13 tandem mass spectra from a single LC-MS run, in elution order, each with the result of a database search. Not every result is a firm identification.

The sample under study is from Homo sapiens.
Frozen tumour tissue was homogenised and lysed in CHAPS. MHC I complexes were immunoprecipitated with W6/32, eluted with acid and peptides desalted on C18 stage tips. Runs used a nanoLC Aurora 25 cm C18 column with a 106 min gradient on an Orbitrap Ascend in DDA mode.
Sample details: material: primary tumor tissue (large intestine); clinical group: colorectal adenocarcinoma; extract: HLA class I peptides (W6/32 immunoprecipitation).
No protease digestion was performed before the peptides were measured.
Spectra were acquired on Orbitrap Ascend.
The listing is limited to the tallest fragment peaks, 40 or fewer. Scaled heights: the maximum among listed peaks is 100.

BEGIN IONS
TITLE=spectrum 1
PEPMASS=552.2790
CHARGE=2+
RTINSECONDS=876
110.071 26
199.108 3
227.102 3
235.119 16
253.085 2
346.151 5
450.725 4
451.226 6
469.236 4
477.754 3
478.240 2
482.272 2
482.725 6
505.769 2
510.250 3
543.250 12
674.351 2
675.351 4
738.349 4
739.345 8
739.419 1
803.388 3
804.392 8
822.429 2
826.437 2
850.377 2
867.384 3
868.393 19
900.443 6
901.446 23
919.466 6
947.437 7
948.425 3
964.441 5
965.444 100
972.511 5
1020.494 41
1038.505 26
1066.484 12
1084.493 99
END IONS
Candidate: RPVEKESQM
Probability correct: 90%
Chemical formula: C45H78N14O16S | Matched intensity: 4% | Bonds covered: 5 of 8 | Species: Homo sapiens | Residues whose order the peaks leave open: P2-E4, K5-E6
Peak identities: [(947.437, "y8"), (469.236, "b8-NH3 2+"), (477.754, "b8 2+"), (482.272, "b4"), (826.437, "b7"), (739.419, "b6")]

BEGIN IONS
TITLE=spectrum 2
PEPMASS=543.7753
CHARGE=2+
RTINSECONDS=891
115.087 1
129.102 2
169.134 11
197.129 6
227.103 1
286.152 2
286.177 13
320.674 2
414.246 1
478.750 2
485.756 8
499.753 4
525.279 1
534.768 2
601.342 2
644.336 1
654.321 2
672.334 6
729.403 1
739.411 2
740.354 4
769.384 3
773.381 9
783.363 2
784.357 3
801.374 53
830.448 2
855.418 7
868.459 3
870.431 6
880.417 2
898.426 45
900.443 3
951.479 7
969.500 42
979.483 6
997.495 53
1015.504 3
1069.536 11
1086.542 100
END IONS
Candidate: REKEEEPVA
Probability correct: 99%
Chemical formula: C45H75N13O18 | Matched intensity: 84% | Bonds covered: 6 of 8 | Species: Homo sapiens | Residues whose order the peaks leave open: R1-E2
Peak identities: [(1086.542, "p"), (801.374, "b6"), (997.495, "b8"), (898.426, "b7"), (969.500, "a8"), (286.177, "y3"), (169.134, "internal-PV-CO"), (773.381, "a6"), (672.334, "b5"), (197.129, "internal-PV"), (979.483, "b8-H2O"), (870.431, "a7"), (286.152, "b2"), (880.417, "b7-H2O"), (534.768, "p-H2O 2+"), (783.363, "b6-H2O"), (654.321, "b5-H2O"), (227.103, "internal-EP"), (644.336, "a5"), (414.246, "b3"), (525.279, "b4-H2O")]

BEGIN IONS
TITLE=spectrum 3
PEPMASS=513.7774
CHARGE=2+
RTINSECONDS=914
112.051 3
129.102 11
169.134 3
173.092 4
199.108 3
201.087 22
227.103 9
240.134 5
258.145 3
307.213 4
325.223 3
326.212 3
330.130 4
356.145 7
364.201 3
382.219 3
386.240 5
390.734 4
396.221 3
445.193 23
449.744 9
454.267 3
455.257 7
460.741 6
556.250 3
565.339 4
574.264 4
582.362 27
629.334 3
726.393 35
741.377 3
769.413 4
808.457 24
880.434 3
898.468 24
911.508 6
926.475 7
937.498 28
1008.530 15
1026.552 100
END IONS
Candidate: KEKPVPEEA
Probability correct: 99%
Chemical formula: C45H75N11O16 | Matched intensity: 65% | Bonds covered: 5 of 8 | Species: Homo sapiens | Residues whose order the peaks leave open: K1-E2, P4-V5, P6-E7
Peak identities: [(1026.552, "p"), (937.498, "b8"), (582.362, "b5"), (808.457, "b7"), (445.193, "y4"), (201.087, "y2-H2O"), (227.103, "internal-PE"), (356.145, "internal-PEE"), (460.741, "b8-NH3 2+"), (386.240, "b3"), (240.134, "b2-H2O"), (565.339, "b5-NH3"), (769.413, "y7"), (330.130, "y3-H2O"), (396.221, "b7-NH3 2+"), (454.267, "internal-EKPV"), (199.108, "internal-PE-CO"), (258.145, "b2"), (325.223, "internal-KPV"), (880.434, "y8-H2O")]

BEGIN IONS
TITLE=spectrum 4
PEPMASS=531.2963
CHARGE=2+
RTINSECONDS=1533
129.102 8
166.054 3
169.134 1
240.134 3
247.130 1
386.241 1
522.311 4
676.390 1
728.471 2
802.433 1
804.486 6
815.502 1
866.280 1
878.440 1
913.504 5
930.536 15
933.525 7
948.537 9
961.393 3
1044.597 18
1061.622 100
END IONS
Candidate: KELKTDNTL
Probability correct: 60%
Next best: anything else [40%]
Peak identities: [(240.134, "b2-H2O")]
Likely also present: KEKKLTSDL, 2+, precursor 531.31. Ions: y2 247.130, b3 386.241, y6 676.390, b6 728.471, y7 804.486, b7 815.502, y8 933.525

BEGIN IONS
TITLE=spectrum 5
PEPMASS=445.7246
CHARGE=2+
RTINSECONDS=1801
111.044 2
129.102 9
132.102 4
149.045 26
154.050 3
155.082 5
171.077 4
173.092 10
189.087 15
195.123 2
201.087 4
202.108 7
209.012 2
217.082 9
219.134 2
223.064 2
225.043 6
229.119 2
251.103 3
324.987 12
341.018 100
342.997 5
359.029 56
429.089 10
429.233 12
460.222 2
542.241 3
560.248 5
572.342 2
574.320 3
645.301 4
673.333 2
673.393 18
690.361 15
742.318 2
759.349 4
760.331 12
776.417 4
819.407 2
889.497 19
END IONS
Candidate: AEKMGQNL
Probability correct: 90%
Chemical formula: C36H63N11O13S | Matched intensity: 13% | Bonds covered: 5 of 7 | Species: Homo sapiens | Residues whose order the peaks leave open: K3-M4, G5-Q6
Peak identities: [(690.361, "y6"), (173.092, "a2"), (201.087, "b2"), (132.102, "y1"), (645.301, "b6"), (759.349, "b7"), (673.333, "y6-NH3"), (229.119, "y2-NH3"), (742.318, "b7-NH3"), (819.407, "y7"), (460.222, "b4")]

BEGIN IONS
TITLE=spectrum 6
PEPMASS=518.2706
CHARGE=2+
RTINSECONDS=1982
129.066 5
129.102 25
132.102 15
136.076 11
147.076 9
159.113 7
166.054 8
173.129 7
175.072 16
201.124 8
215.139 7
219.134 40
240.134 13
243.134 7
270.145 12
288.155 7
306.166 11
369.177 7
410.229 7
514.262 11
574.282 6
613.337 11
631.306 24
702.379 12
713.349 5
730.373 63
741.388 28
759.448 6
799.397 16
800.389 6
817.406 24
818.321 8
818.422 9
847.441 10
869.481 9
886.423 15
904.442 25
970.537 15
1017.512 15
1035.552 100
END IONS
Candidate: KESTQGVSSL
Probability correct: 99%
Chemical formula: C42H74N12O18 | Matched intensity: 48% | Bonds covered: 5 of 9 | Species: Homo sapiens | Residues whose order the peaks leave open: K1-Q5
Peak identities: [(730.373, "b7"), (219.134, "y2"), (904.442, "b9"), (631.306, "b6"), (817.406, "b8"), (175.072, "internal-SS"), (799.397, "b8-H2O"), (886.423, "b9-H2O"), (132.102, "y1"), (240.134, "b2-H2O"), (702.379, "a7"), (306.166, "y3"), (147.076, "internal-SS-CO"), (201.124, "y2-H2O"), (288.155, "y3-H2O"), (574.282, "b5"), (713.349, "b7-NH3")]

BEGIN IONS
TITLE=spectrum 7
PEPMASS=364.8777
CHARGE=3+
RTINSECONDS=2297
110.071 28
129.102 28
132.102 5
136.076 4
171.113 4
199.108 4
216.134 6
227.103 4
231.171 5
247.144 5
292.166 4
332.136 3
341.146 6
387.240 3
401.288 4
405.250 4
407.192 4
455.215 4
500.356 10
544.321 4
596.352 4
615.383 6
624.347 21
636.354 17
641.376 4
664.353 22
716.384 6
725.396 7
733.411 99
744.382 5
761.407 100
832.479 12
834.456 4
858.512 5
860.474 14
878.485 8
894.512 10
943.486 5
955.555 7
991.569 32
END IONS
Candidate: TPIREQHVL
Probability correct: 95%
Chemical formula: C48H81N15O14 | Matched intensity: 18% | Bonds covered: 5 of 8 | Species: Homo sapiens | Residues whose order the peaks leave open: I3-Q6
Peak identities: [(991.569, "y8"), (110.071, "immonium H"), (894.512, "y7"), (725.396, "b6"), (132.102, "y1"), (231.171, "y2"), (199.108, "b2"), (171.113, "a2")]
Likely also present: HPDKDVRLL, 3+, precursor 364.88. Ions: y3 401.288, y4 500.356, y5 615.383, y8 955.555

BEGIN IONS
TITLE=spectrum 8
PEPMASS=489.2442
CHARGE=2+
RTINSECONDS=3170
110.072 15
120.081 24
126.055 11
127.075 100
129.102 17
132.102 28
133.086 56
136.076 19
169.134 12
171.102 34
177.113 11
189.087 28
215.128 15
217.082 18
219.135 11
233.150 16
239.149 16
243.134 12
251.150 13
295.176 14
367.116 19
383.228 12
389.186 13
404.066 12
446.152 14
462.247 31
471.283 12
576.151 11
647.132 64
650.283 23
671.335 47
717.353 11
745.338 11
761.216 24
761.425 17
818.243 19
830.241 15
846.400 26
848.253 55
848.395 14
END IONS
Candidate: KEMPMQTL
Probability correct: 90%
Chemical formula: C41H72N10O13S2 | Matched intensity: 7% | Bonds covered: 3 of 7 | Species: Homo sapiens | Residues whose order the peaks leave open: K1-M3, P4-Q6
Peak identities: [(132.102, "y1"), (233.150, "y2"), (389.186, "b3"), (745.338, "b6")]

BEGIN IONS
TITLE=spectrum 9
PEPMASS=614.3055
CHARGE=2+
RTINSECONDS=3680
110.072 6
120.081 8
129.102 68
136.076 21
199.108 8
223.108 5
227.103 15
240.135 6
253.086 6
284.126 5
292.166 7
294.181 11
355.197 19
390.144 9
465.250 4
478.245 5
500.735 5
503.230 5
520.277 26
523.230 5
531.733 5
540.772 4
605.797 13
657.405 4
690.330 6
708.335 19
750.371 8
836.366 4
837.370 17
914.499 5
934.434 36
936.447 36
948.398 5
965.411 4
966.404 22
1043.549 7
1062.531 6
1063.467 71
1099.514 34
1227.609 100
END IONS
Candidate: KYWTEPEKF
Probability correct: 99%
Chemical formula: C60H82N12O16 | Matched intensity: 54% | Bonds covered: 6 of 8 | Residues whose order the peaks leave open: T4-E5, P6-E7
Peak identities: [(1227.609, "p"), (934.434, "b7"), (936.447, "y7"), (1099.514, "y8"), (520.277, "y4"), (136.076, "immonium Y"), (355.197, "internal-PEK"), (708.335, "b5"), (605.797, "p-NH3 2+"), (294.181, "y2"), (750.371, "y6"), (120.081, "immonium F"), (292.166, "b2"), (1062.531, "b8"), (690.330, "b5-H2O"), (478.245, "b3")]
Likely also present: YPEGFEIHSM[Oxidation], 2+, precursor 613.26. Ions: y2 253.086, y3 390.144, y4 503.230, y7 836.366, y8 965.411

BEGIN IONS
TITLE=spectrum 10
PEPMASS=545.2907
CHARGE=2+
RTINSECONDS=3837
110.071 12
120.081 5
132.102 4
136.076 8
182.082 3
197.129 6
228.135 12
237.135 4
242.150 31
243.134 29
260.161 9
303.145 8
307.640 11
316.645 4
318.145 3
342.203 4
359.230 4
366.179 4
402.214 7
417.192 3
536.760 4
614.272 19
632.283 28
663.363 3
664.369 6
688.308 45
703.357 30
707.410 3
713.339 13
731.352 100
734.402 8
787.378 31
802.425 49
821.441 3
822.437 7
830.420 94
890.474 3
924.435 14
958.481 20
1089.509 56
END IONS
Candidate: REMQSVVQL
Probability correct: 99%
Chemical formula: C45H80N14O15S | Matched intensity: 66% | Bonds covered: 5 of 8 | Species: Homo sapiens | Residues whose order the peaks leave open: R1-M3, Q4-S5
Peak identities: [(731.352, "b6"), (830.420, "b7"), (802.425, "a7"), (242.150, "y2-H2O"), (703.357, "a6"), (243.134, "y2-NH3"), (632.283, "b5"), (958.481, "b8"), (614.272, "b5-H2O"), (713.339, "b6-H2O"), (228.135, "internal-VQ"), (307.640, "b5-H2O 2+"), (260.161, "y2"), (316.645, "b5 2+"), (359.230, "y3"), (342.203, "y3-NH3"), (132.102, "y1"), (366.179, "b6 2+"), (417.192, "b3")]

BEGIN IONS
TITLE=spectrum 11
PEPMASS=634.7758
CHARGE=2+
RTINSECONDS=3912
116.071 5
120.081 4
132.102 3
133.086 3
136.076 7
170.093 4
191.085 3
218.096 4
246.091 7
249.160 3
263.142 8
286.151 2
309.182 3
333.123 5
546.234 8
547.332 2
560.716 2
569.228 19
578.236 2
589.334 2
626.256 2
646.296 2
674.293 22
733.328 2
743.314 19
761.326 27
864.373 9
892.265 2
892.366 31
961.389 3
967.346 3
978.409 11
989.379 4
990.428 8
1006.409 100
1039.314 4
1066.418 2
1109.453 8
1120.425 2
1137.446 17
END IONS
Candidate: REMEQSMNML
Probability correct: 99%
Chemical formula: C49H85N15O18S3 | Matched intensity: 84% | Bonds covered: 7 of 9 | Species: Homo sapiens | Residues whose order the peaks leave open: R1-E2, M3-E4
Peak identities: [(1006.409, "b8"), (892.366, "b7"), (761.326, "b6"), (674.293, "b5"), (743.314, "b6-H2O"), (569.228, "b9 2+"), (1137.446, "b9"), (978.409, "a8"), (864.373, "a7"), (546.234, "b4"), (263.142, "y2"), (1109.453, "a9"), (246.091, "internal-MN"), (333.123, "internal-SMN"), (218.096, "internal-MN-CO"), (989.379, "b8-NH3"), (132.102, "y1"), (1120.425, "b9-NH3"), (646.296, "a5"), (560.716, "b9-NH3 2+"), (733.328, "a6"), (286.151, "b2"), (578.236, "y5-NH3")]

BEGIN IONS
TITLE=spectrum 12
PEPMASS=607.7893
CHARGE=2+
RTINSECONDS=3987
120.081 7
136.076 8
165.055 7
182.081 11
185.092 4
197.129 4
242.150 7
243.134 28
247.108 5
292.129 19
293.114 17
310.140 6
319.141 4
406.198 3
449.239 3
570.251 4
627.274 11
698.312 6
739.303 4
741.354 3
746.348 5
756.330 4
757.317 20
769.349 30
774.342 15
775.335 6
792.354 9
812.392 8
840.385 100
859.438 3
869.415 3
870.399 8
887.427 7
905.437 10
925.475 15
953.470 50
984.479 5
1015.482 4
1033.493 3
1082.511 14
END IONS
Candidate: ETDKNGFLQY
Probability correct: 99%
Chemical formula: C54H79N13O19 | Matched intensity: 30% | Bonds covered: 5 of 9 | Species: Homo sapiens | Residues whose order the peaks leave open: E1-T2, D3-K4, N5-F7
Peak identities: [(292.129, "y2-H2O"), (293.114, "y2-NH3"), (774.342, "b7-H2O"), (182.081, "y1"), (627.274, "b6-H2O"), (905.437, "b8"), (792.354, "b7"), (136.076, "immonium Y"), (887.427, "b8-H2O"), (120.081, "immonium F"), (310.140, "y2"), (984.479, "y8"), (319.141, "internal-NGF"), (570.251, "b5-H2O"), (1015.482, "b9-H2O"), (741.354, "y6"), (406.198, "y3-NH3"), (1033.493, "b9")]
Likely also present: RPEEDAAALEL, 2+, precursor 607.31. Ions: b6 698.312, b7 769.349, b8 840.385, b9 953.470, b10 1082.511

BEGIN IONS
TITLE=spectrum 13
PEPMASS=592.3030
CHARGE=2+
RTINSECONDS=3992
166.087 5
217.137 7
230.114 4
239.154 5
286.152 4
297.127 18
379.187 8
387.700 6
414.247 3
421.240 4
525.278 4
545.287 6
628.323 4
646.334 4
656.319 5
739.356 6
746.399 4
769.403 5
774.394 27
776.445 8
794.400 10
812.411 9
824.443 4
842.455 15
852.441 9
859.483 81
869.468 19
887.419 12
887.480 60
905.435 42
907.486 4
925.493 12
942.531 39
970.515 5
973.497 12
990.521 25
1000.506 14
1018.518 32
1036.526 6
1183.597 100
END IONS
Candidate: REKMTQIMF
Probability correct: 99%
Chemical formula: C51H86N14O14S2 | Matched intensity: 65% | Bonds covered: 7 of 8 | Residues whose order the peaks leave open: R1-E2
Peak identities: [(1183.597, "p"), (859.483, "a7"), (887.480, "b7"), (1018.518, "b8"), (774.394, "b6"), (990.521, "a8"), (869.468, "b7-H2O"), (297.127, "y2"), (1000.506, "b8-H2O"), (379.187, "b6-NH3 2+"), (545.287, "b4"), (387.700, "b6 2+"), (166.087, "y1"), (646.334, "b5"), (628.323, "b5-H2O"), (746.399, "a6"), (286.152, "b2"), (414.247, "b3")]